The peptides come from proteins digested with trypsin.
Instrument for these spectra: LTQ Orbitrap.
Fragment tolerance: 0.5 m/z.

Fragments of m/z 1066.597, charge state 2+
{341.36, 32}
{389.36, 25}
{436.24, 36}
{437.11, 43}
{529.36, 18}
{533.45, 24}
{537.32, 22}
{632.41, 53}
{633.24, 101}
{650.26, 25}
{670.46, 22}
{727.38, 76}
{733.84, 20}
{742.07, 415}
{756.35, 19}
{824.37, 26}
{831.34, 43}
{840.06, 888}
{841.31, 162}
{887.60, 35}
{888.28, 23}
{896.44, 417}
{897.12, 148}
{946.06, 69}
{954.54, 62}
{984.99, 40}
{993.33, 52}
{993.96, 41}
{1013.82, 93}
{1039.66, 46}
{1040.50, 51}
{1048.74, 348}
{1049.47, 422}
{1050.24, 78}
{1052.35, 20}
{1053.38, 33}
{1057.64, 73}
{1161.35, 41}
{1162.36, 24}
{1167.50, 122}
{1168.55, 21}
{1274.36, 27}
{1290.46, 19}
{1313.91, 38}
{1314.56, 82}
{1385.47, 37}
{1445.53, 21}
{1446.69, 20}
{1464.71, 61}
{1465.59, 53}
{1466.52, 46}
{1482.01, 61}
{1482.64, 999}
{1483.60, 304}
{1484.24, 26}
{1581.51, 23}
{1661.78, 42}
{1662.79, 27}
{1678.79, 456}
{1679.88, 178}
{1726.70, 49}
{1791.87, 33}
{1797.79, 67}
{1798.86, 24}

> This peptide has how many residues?
21 amino acid residues.

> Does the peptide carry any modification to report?
None.

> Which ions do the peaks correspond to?
- 727.38: y8
- 841.31: y9 +N
- 954.54: y10 +I
- 1053.38: y11 +V
- 1167.50: y12 +N
- 1314.56: y13 +F
- 1482.64: y15 +PA
- 742.07: y15++
- 1678.79: y17 +PV
- 840.06: y17++
- 1791.87: y18 +L
- 896.44: y18++
- 946.06: y19++ +V
- 650.26: b6
- 824.37: y9-NH3
- 1464.71: y15-H2O
- 1661.78: y17-NH3
- 436.24: b4-H2O
- 437.11: b4-NH3
- 632.41: b6-H2O
- 633.24: b6-NH3
- 1057.64: precursor-H2O++
- 1168.55: y12 isotope
- 1483.60: y15 isotope
- 1662.79: y17-NH3 isotope
- 1679.88: y17 isotope

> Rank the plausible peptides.
QLVLPVPAFNVINGGSHAGNK
Confidence: very high
Next best: none